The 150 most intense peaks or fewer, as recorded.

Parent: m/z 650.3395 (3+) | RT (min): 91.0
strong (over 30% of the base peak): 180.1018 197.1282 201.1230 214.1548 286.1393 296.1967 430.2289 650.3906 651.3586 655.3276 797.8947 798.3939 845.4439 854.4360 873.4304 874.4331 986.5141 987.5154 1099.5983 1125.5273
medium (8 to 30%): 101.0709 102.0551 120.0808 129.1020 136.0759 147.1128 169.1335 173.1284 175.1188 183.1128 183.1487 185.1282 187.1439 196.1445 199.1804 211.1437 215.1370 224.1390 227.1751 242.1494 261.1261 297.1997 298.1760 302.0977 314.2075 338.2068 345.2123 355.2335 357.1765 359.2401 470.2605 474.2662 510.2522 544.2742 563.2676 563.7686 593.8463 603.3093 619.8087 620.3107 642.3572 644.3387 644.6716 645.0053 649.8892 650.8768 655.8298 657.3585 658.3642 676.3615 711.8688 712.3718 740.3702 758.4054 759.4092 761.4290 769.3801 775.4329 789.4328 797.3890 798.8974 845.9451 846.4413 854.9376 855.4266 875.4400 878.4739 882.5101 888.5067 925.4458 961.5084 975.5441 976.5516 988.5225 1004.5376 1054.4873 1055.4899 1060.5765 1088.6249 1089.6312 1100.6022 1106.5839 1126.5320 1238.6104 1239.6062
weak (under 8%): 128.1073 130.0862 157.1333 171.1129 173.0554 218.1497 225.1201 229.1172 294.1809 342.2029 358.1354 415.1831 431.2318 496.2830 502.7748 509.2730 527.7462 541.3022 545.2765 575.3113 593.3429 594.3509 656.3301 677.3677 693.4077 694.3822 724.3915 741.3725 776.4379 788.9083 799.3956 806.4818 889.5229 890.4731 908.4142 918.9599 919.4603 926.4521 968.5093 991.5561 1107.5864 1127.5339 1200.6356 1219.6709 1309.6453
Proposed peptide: QLLGDLALAEQGHEDIAR
P(correct): 99%
PTMs: none
Elemental formula: C83H137N25O29
Calculated monoisotopic mass: 1948.0014 Da
Mass error: -2.4 ppm
Intensity explained: 35%
Bonds covered: 15 of 17
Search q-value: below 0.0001
Neutral mass: 1947.997 Da
Residues whose order the peaks leave open: Q1-L2, I16-A17
Fragment annotation: 175.1188 is y1; 359.2401 is y3; 474.2662 is y4; 603.3093 is y5; 740.3702 is y6; 797.3890 is y7; 925.4458 is y8; 1054.4873 is y9; 527.7462 is y9++; 1125.5273 is y10; 563.2676 is y10++; 1238.6104 is y11; 619.8087 is y11++; 1309.6453 is y12; 655.3276 is y12++; 711.8688 is y13++; 769.3801 is y14++; 797.8947 is y15++; 854.4360 is y16++; 242.1494 is b2; 355.2335 is b3; 908.4142 is y8-NH3; 224.1390 is b2-H2O; 225.1201 is b2-NH3; 338.2068 is b3-NH3; 509.2730 is b5-H2O; 510.2522 is b5-NH3; 694.3822 is b7-NH3; 806.4818 is b8-H2O; 101.0709 is a1; 214.1548 is a2; 644.3387 is p-H2O+++; 286.1393 is internal-LGD; 357.1765 is internal-GDLA; 102.0551 is imm. E; 563.7686 is y10++ iso1; 620.3107 is y11++ iso1; 644.6716 is p-H2O+++ iso1; 645.0053 is p-H2O+++ iso2; 655.8298 is y12++ iso1; 656.3301 is y12++ iso2; 712.3718 is y13++ iso1; 741.3725 is y6 iso1; 798.3939 is y15++ iso1; 798.8974 is y15++ iso2; 799.3956 is y15++ iso3; 854.9376 is y16++ iso1; 926.4521 is y8 iso1; 1055.4899 is y9 iso1; 1126.5320 is y10 iso1; 1127.5339 is y10 iso2; 1239.6062 is y11 iso1
Further peaks fit a co-eluting peptide: VTILDTINPDAK/2 at m/z 650.36, with 147.1128 is y1; 201.1230 is b2; 218.1497 is y2; 314.2075 is b3; 430.2289 is y4; 544.2742 is y5; 657.3585 is y6; 758.4054 is y7; 873.4304 is y8; 986.5141 is y9; 1099.5983 is y10

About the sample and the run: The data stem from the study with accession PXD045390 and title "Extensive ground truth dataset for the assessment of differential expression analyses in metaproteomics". Proteolysis was carried out with trypsin. Instrument: Orbitrap Exploris 480; fragmentation: HCD.